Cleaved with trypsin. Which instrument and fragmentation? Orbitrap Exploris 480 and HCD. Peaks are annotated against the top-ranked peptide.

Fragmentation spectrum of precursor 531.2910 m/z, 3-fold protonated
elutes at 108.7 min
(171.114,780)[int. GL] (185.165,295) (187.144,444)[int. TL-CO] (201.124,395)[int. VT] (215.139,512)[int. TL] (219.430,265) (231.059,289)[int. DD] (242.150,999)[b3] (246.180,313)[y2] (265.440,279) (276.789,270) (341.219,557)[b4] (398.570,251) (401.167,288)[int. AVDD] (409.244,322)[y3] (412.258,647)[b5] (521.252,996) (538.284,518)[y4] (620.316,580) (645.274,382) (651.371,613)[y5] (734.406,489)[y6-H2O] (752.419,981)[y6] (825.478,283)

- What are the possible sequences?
  AGLVAVDDVTLEYVK 99%

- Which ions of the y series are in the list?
  y2, y3, y4, y5 and y6.

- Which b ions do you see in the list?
  b3, b4 and b5.

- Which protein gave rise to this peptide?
  3-isopropylmalate dehydratase large subunit (leuC, Q1LKH4), residues 230 to 244.

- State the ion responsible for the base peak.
  For m/z 242.150, the assignment is b3: the first 3 residues (AGL), charge 1+.